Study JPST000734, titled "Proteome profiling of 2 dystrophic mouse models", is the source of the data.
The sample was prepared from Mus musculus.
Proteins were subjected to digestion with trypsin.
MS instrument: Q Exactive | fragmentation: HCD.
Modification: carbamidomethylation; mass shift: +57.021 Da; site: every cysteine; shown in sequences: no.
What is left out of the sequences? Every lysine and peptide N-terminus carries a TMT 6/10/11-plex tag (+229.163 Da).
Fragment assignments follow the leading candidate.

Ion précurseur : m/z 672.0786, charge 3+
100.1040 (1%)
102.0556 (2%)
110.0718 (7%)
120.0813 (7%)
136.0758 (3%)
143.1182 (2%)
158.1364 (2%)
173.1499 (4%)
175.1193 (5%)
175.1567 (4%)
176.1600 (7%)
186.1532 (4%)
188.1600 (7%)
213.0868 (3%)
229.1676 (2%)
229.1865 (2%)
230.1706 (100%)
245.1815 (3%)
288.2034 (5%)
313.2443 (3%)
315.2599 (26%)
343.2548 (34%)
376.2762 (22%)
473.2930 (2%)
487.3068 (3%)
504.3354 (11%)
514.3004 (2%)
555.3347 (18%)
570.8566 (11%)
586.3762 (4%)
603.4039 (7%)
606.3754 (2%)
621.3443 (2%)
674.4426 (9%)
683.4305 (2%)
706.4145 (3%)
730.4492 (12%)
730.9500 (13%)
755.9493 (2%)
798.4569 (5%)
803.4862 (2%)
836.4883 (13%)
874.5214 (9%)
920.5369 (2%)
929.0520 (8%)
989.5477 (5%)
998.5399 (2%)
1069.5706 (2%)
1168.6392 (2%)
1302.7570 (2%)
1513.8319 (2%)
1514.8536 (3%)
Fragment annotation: 376.2762 -> y1 +K | 504.3354 -> y2 +Q | 603.4039 -> y3 +V | 674.4426 -> y4 +A | 803.4862 -> y5 +E | 874.5214 -> y6 +A | 989.5477 -> y7 +D | 730.4492 -> y9++ +LK | 836.4883 -> y11++ +PD | 343.2548 -> b1 +L | 555.3347 -> b3 +PD | 570.8566 -> b6++ +LKD | 606.3754 -> b7++ +A | 706.4145 -> b9++ +EA | 755.9493 -> b10++ +V | 487.3068 -> y2-NH3 | 586.3762 -> y3-NH3 | 315.2599 -> a1 | 213.0868 -> int(PD) | 473.2930 -> int(KD) | 683.4305 -> int(PDLK) | 798.4569 -> int(PDLKD) | 102.0556 -> immonium E | 230.1706 -> cleaved tag | 730.9500 -> y9++ isotope
Top candidate: LPDLKDAEAVQK
Posterior probability: 99%
Mods: only the fixed ones
Formula: C82[13C]12H159N18[15N]3O26
Calculated monoisotopic mass: 2013.2079 Da
Mass error: +3.0 ppm
Intensity explained: 77%
Backbone bonds with an ion: 9 of 11
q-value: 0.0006
Source protein: Mitochondrial import receptor subunit TOM20 homolog (Tomm20, Q9DCC8)
Residues: 57-68
Neutral mass: 2013.214 Da